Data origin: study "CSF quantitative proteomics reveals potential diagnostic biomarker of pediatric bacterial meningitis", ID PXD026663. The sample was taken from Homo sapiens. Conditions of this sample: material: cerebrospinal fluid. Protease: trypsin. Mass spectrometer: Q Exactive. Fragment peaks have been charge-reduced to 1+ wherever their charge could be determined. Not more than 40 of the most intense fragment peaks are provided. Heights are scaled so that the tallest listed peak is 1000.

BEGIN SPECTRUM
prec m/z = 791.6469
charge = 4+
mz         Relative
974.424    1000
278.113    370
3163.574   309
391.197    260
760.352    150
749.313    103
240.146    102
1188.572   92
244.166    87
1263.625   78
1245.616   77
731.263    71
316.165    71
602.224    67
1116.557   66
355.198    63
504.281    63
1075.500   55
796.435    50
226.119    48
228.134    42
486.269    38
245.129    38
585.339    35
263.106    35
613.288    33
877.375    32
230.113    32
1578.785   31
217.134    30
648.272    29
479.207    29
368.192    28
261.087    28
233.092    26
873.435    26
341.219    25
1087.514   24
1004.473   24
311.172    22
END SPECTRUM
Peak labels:
- 974.424: y_8
- 278.113: b_2
- 3163.574: p
- 391.197: b_3
- 760.352: internal-PEKEEF
- 749.313: y_6
- 244.166: y_2
- 1263.625: b_10
- 1245.616: b_10-H2O
- 731.263: internal-PQTC[Carbamidomethyl]DE
- 316.165: internal-PFA
- 602.224: internal-PQTC[Carbamidomethyl]D
- 1116.557: b_9
- 355.198: y_3-H2O
- 504.281: b_4
- 226.119: internal-PQ
- 228.134: internal-NI
- 486.269: b_4-H2O
- 245.129: internal-FP
- 585.339: internal-PFALGV
- 877.375: y_7
- 230.113: internal-QT
- 1578.785: b_13
- 217.134: internal-FP-CO
- 648.272: y_5
- 479.207: y_8-NH3++
- 261.087: b_2-NH3
- 341.219: internal-NIL
- 1087.514: y_9
Peptide call: YNILPEKEEFPFALGVQTLPQTC[Carbamidomethyl]DEPK
Confidence: 99%
Monoisotopic mass: 3162.5584 Da
Explained intensity: 87%
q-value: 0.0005
Protein: Alpha-2-macroglobulin (A2M, P01023)
Residues: 1330-1356
Measured neutral mass: 3162.558 Da
Residues the ladder does not order: Y1-N2, P5-E9, P11-A13, L14-T18, C23-E25, P26-K27